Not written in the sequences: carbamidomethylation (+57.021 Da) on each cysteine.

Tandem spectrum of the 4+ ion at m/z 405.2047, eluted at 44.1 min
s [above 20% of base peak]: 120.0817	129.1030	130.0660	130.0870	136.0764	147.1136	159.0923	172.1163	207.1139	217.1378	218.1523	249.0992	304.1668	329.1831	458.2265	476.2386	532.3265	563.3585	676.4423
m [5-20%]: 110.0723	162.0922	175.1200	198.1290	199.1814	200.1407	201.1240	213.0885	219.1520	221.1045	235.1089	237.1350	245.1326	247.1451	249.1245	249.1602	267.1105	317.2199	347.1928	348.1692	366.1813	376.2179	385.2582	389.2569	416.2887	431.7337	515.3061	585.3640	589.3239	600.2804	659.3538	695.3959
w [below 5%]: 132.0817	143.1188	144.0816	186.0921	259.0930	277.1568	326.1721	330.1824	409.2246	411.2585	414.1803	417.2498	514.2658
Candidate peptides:
#1 SFEHVKDWLEEAK: very high, 99%
Mods: none | Molecular formula: C74H108N18O23 | Precursor error: +3.8 ppm | Protein: Ras-related protein Rab-39A (RAB39A, Q14964) | Protein positions: 100-112 | Species: Homo sapiens | Stretches of unproven order: S1-F2, E3-V5, K6-W8
Interpreted peaks: 207.11 a2; 129.10 y1-H2O; 120.08 imm. F; 147.11 y1; 218.15 y2; 130.09 y1-NH3; 329.18 y3-H2O; 159.09 imm. W; 458.23 y4-H2O; 476.24 y4; 110.07 imm. H; 347.19 y3; 235.11 b2; 200.14 y2-H2O; 600.28 b5; 348.17 internal-EHV-H2O; 366.18 internal-EHV; 589.32 y5; 201.12 y2-NH3; 414.18 internal-FEH

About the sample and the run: The sample was obtained from Homo sapiens. The digest was prepared with trypsin. Dissociation method: HCD.